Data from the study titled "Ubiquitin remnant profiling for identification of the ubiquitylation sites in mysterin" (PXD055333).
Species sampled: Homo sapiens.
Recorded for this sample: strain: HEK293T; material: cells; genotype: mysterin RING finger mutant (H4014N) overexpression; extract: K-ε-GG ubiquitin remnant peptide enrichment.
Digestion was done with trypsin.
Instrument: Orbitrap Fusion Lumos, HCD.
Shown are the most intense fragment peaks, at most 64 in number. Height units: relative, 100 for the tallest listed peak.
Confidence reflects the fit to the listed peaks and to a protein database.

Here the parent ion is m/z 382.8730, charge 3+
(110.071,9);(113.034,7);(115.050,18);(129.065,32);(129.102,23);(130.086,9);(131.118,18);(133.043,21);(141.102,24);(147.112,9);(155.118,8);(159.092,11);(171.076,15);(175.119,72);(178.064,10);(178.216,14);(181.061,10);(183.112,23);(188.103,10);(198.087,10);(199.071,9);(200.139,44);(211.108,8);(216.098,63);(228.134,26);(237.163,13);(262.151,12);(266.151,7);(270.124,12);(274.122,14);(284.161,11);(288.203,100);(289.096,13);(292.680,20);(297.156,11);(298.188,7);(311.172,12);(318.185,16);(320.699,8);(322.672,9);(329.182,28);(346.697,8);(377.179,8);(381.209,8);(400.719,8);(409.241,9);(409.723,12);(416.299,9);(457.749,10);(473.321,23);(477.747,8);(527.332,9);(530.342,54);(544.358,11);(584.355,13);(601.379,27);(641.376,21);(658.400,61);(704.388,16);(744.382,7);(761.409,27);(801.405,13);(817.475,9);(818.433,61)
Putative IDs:
* TNLC(cam)QK(gg)IR [99%]
PTMs: carbamidomethylation on C4 and a diglycine remnant of ubiquitin on K6 | Elemental formula: C46H83N17O15S | Calculated mass: 1145.5975 Da | Explained intensity: 54% | Cleavages seen: 6 of 7 | Source protein: Alcohol dehydrogenase class-3 (ADH5, P11766) | Protein positions: 108-115 | Organism: Homo sapiens | Residues the ladder does not order: T1-N2
Peak annotations: imm C(cam) (133.04); y(1) (175.12); a(2) (188.10); b(2)-H2O (198.09); b(2)-NH3 (199.07); internal NL-CO (200.14); b(2) (216.10); internal NL (228.13); internal LC(cam) (274.12); y(2) (288.20); internal C(cam)Q (289.10); b(3)-H2O (311.17); b(3) (329.18); y(5)++ (409.72); y(6)-NH3++ (457.75); b(7)-H2O++ (477.75); y(3) (530.34); y(4)-NH3 (641.38); y(4) (658.40); y(5)-NH3 (801.41); y(5) (818.43)